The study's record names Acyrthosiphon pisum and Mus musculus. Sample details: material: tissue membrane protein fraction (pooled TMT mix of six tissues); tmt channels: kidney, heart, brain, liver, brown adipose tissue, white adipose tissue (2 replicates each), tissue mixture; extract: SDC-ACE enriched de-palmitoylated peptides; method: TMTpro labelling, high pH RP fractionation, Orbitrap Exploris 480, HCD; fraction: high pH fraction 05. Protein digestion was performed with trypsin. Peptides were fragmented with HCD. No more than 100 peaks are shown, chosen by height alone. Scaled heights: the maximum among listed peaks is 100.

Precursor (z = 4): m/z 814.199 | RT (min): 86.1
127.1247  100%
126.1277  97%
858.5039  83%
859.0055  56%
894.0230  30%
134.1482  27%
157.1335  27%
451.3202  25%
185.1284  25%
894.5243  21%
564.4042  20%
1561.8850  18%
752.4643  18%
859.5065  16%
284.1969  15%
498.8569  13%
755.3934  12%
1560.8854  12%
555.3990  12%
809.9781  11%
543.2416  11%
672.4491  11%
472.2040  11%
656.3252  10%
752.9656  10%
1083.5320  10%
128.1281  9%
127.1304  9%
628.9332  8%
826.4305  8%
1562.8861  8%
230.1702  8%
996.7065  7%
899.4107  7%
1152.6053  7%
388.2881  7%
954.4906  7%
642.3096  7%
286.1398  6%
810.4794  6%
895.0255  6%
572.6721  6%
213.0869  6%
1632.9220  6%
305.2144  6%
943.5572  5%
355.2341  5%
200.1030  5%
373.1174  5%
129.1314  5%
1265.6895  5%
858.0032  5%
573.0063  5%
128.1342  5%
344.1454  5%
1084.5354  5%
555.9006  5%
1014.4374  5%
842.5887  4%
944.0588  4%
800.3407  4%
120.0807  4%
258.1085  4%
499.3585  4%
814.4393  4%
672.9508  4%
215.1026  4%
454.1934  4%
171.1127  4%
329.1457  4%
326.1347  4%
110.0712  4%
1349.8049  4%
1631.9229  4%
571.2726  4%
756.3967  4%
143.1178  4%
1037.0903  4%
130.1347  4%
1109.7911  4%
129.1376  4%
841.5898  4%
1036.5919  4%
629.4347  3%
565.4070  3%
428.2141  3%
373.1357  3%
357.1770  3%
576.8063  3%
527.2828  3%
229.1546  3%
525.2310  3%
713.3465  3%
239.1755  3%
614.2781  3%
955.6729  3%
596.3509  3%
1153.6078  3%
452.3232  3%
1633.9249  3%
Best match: AIVAGDEVAQEVDAVAPDC(+57.02)SFLK(+304.21)IK(+304.21)
ID confidence: 99%
Bonds covered: 21 of 24
Interpreted peaks:
mz,ion
120.0807,immonium F
126.1277,reporter ion
127.1247,reporter ion
127.1304,reporter ion
128.1281,reporter ion
128.1342,reporter ion
129.1314,reporter ion
129.1376,reporter ion
130.1347,reporter ion
134.1482,reporter ion
143.1178,int(VA-CO)
157.1335,a2
171.1127,int(VA)
185.1284,b2
200.1030,int(AQ)
213.0869,int(PD)
215.1026,int(VD)
258.1085,int(QE)
284.1969,b3
286.1398,int(VDA)
305.2144,tag ion
326.1347,int(DEV-H2O)
329.1457,int(AQE)
344.1454,int(DEV)
355.2341,b4
357.1770,int(QEV)
373.1174,int(PDC(+57.02))
373.1357,int(AGDE)
428.2141,int(EVAQ)
451.3202,y1
452.3232,y1 isotope
472.2040,int(QEVD)
498.8569,y3²⁺
499.3585,y3²⁺ isotope
527.2828,b6
555.3990,y4²⁺
555.9006,y4²⁺ isotope
564.4042,y2
565.4070,y2 isotope
572.6721,y9³⁺
573.0063,y9³⁺ isotope
596.3509,y10³⁺
628.9332,y5²⁺
629.4347,y5²⁺ isotope
656.3252,b7
672.4491,y6²⁺
672.9508,y6²⁺ isotope
752.4643,y7²⁺
752.9656,y7²⁺ isotope
755.3934,b8
756.3967,b8 isotope
809.9781,y8²⁺
810.4794,y8²⁺ isotope
826.4305,b9
858.5039,y9²⁺
859.0055,y9²⁺ isotope
859.5065,y9²⁺ 2nd isotope
894.0230,y10²⁺
894.5243,y10²⁺ isotope
895.0255,y10²⁺ 2nd isotope
943.5572,y11²⁺
944.0588,y11²⁺ isotope
954.4906,b10
996.7065,y3
1036.5919,y13²⁺
1037.0903,y13²⁺ isotope
1083.5320,b11
1084.5354,b11 isotope
1109.7911,y4